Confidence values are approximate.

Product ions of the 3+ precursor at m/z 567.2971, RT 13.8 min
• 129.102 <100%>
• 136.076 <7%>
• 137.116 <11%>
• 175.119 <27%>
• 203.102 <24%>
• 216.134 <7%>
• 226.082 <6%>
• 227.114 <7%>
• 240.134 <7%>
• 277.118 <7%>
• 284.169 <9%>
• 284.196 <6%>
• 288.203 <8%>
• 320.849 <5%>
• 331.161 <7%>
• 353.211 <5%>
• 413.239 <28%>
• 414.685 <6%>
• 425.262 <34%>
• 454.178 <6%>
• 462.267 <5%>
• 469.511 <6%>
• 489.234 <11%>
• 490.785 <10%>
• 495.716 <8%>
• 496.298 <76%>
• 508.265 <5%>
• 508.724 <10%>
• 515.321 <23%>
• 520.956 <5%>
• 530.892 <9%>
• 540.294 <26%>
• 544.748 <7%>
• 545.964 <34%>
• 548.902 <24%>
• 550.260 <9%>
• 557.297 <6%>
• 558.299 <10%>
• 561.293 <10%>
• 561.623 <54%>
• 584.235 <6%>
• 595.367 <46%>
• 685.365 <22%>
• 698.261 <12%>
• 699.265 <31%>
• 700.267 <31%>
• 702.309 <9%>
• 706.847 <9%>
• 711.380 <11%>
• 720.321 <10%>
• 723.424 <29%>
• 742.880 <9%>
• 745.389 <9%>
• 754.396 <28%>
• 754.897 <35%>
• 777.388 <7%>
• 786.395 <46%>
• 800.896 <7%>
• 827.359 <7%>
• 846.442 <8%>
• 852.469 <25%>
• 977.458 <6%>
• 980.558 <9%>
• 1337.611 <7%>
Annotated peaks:
y(1) 175.119
y(2) 288.203
y(3) 425.262
y(4) 496.298
y(5) 595.367
y(6) 723.424
y(7) 852.469
y(8) 980.558
y(8)(2+) 490.785
y(11)(2+) 685.365
y(12)(2+) 742.880
y(13)(2+) 786.395
b(2) 216.134
b(3) 331.161
b(6) 720.321
b(8) 977.458
b(8)(2+) 489.234
b(12)(2+) 706.847
y(13)-CH4SO(2+) 754.396
y(13)-H2O(2+) 777.388
b(6)-H2O 702.309
b(9)-NH3(2+) 544.748
p-CH4SO(3+) 545.964
p-H2O(3+) 561.293
p-NH3(3+) 561.623
y(13)-CH4SO(2+) iso1 754.897
Match: KSDM[Oxidation]LEKEQVAHIR (near certain)
Theoretical neutral mass: 1698.8723 Da
Error: -1.7 ppm
Share of listed intensity explained: 53%
Bonds covered: 11 of 13
From protein: Serine/threonine-protein kinase 38-like (STK38L, Q9Y2H1)
Location: 123-136
Measured neutral mass: 1698.869 Da
Stretches of unproven order: M4-E6

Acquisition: Sample from Homo sapiens. The sample: strain: A549; material: cells; treatment: TNF-alpha; extract: FLAG-TNF receptor complex pull-down, in-gel digestion; method: SILAC labelling; fraction: 5. Enzyme: trypsin. Fragmentation was carried out by HCD.